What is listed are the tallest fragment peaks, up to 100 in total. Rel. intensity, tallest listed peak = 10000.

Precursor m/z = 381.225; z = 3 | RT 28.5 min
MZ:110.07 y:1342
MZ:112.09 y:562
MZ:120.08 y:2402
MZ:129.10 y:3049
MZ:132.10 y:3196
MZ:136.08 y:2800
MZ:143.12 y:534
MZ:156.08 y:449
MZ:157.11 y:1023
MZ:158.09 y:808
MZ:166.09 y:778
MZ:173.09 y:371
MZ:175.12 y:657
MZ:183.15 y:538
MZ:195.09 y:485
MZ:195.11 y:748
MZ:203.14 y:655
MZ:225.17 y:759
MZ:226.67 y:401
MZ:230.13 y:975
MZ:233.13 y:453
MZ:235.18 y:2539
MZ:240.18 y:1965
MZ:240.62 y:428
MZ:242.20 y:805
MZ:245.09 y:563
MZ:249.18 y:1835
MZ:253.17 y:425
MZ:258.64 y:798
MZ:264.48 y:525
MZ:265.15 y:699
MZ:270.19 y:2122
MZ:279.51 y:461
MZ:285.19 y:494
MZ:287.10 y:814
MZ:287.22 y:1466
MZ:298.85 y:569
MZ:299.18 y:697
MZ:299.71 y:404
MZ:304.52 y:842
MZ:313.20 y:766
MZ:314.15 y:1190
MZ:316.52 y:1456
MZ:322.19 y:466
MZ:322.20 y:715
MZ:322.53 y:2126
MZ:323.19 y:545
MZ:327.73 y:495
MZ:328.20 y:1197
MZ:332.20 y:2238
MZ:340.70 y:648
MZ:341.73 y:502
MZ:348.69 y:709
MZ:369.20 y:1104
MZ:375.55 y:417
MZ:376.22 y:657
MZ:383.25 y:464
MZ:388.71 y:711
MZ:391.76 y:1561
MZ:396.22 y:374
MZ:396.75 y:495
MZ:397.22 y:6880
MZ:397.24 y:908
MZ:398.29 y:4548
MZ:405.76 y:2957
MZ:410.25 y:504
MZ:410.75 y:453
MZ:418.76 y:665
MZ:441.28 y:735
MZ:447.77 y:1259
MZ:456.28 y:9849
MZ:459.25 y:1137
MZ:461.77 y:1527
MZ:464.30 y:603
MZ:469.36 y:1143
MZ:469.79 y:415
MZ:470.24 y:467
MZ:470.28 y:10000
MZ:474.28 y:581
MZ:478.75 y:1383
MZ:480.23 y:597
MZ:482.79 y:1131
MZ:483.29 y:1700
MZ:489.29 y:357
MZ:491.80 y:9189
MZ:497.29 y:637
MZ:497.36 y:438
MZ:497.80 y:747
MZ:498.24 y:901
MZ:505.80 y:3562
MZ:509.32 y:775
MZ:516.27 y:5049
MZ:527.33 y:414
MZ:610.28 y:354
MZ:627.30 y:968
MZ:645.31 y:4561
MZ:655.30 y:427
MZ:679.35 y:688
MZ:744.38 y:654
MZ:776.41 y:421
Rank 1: RLKVEGHRF
Posterior probability: 99%
Formula: C51H84N18O12
Intensity explained: 25%
Cleavages seen: 7 of 8
Source protein: Aminoacylase-1 (ACY1, Q03154)
Measured neutral mass: 1140.653 Da
Stretches of unproven order: R1-L2
Fragment assignments: [(110.07, "immonium H"), (112.09, "immonium R-NH3"), (120.08, "immonium F"), (166.09, "y1"), (230.13, "y3²⁺"), (240.18, "b4-H2O²⁺"), (242.20, "a2"), (249.18, "b4²⁺"), (253.17, "b2-NH3"), (258.64, "y4²⁺"), (270.19, "b2"), (314.15, "y5-H2O²⁺"), (322.19, "y2"), (375.55, "p-NH3³⁺"), (398.29, "b3"), (410.75, "b7²⁺"), (459.25, "y3"), (469.36, "a4"), (480.23, "internal-EGHR"), (497.36, "b4"), (516.27, "y4"), (627.30, "y5-H2O"), (645.31, "y5"), (744.38, "y6")]

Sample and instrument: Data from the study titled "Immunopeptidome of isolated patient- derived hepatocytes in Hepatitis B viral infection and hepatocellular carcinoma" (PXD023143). Origin (species): Homo sapiens. HLA-I immunoprecipitation from isolated hepatocytes; peptides eluted with 0.15% TFA, 10 kDa filtered, C18/HLB desalted; nanoLC (50 cm C18, 2 h gradient) on Orbitrap Fusion Lumos, positive mode, DDA with HCD fragmentation. Recorded for this sample: extract: HLA-I bound peptides (immunoprecipitation). Sample preparation did not include digestion with a protease. Acquisition: HCD on Orbitrap Fusion Lumos.